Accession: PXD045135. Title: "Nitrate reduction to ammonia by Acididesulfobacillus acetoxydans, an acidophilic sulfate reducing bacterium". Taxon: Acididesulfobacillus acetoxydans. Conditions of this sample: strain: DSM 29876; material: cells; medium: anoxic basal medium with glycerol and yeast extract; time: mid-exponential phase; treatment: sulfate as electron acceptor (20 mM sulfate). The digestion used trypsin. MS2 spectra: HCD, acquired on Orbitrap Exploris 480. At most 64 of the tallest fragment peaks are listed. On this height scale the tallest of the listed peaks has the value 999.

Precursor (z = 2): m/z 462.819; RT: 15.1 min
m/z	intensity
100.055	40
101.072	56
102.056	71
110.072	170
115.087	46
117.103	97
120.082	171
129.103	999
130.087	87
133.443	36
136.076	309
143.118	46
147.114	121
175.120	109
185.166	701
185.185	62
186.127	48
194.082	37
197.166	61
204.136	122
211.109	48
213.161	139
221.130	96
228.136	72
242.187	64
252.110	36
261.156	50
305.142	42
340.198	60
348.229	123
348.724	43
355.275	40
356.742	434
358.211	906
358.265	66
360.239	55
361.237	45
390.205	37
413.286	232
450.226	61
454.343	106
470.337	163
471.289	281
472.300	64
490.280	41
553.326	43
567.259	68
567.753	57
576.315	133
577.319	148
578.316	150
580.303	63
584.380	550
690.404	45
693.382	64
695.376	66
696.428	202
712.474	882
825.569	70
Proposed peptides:
#1 VIKLLPGGK (prob. 0.99)
PTMs: none
Elemental formula: C44H81N11O10
Monoisotopic mass: 923.6168 Da
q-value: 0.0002
Source protein: Activator of (R)-2-hydroxyglutaryl-CoA dehydratase (DEACI_1857, A0A8S0WNB9)
Location: 109-117
Organism: Acididesulfobacillus acetoxydans
Precursor neutral mass: 923.623 Da
Residues the ladder does not order: none
Marked peaks:
* 147.11 = y_1
* 204.14 = y_2
* 261.16 = y_3
* 358.21 = y_4
* 471.29 = y_5
* 584.38 = y_6
* 712.47 = y_7
* 356.74 = y_7++
* 825.57 = y_8
* 413.29 = y_8++
* 213.16 = b_2
* 454.34 = b_4
* 129.10 = y_1-H2O
* 130.09 = y_1-NH3
* 340.20 = y_4-H2O
* 348.23 = y_7-NH3++
* 185.17 = a_2
* 242.19 = IK internal
* 355.28 = IKL internal